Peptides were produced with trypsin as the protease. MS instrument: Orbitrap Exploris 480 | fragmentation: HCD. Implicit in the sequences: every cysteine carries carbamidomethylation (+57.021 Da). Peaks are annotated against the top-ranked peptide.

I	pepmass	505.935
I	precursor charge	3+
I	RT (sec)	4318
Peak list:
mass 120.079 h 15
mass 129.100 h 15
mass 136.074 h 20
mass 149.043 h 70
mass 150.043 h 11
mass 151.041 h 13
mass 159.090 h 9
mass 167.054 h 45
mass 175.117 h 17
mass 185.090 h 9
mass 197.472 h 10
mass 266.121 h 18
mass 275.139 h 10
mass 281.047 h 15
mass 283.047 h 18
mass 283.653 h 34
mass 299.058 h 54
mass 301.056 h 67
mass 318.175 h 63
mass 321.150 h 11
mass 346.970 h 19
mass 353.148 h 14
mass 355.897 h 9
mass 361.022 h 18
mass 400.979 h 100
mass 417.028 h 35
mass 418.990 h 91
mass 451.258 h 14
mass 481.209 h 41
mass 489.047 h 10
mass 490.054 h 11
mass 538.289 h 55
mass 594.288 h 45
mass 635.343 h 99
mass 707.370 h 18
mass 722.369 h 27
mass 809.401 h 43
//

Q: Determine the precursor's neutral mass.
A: 1514.783 Da, obtained as 3 × (m/z − 1.00728).

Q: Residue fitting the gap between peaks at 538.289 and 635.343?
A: For a gap of 97.054, the match is proline (P), with residue mass 97.053.

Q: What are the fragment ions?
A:
175.117,y1+
451.258,y3+
538.289,y4+
635.343,y5+
318.175,y5++
722.369,y6+
809.401,y7+
353.148,b3+
481.209,b4+
594.288,b5+
707.370,b6+
321.150,y2-NH3+
136.074,imm(Y)

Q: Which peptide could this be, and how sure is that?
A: SQHQLLSSPSIYR
ID confidence: 0.99

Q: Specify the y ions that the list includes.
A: y1, y3, y4, y5, y6 and y7.

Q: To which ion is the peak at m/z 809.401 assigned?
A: The ion at m/z 809.401 is y7+, corresponding to the last 7 residues (SSPSIYR), charge 1+.

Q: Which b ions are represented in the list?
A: b3, b4, b5 and b6.